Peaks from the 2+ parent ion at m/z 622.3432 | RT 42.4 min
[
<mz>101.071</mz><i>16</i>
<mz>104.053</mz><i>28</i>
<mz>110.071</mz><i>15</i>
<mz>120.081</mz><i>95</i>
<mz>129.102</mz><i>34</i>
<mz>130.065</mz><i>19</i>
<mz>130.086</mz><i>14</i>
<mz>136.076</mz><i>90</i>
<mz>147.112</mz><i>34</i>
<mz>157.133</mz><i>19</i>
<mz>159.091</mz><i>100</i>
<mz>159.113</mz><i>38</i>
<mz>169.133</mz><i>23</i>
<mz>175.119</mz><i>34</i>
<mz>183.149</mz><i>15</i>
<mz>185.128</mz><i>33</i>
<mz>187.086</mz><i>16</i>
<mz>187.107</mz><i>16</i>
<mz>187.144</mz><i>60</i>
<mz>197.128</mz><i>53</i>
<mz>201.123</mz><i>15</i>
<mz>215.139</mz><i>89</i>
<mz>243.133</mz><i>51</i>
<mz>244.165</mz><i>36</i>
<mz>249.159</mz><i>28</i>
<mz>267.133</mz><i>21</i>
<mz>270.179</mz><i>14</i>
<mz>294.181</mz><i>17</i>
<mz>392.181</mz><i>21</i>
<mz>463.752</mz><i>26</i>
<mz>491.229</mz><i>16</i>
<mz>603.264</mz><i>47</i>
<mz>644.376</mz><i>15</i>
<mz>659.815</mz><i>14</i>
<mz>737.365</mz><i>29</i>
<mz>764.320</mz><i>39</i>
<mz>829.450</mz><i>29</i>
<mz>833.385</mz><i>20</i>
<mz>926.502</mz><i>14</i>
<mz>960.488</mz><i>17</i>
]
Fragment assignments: 175.119 is y(1), 644.376 is y(5), 829.450 is y(7), 960.488 is y(8), 185.128 is b(2), 157.133 is a(2), 101.071 is imm Q, 104.053 is imm M
Interpretation: LAVMNALIQDR, 90%
Modified residues: none; Calculated mass: 1242.6754 Da; Share of listed intensity explained: 15%; Cleavages seen: 5 of 10; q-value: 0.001; Measured neutral mass: 1242.672 Da

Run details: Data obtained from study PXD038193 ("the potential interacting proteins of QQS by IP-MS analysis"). The sample was taken from Arabidopsis thaliana. Digestion was done with trypsin. Setup: LTQ, HCD.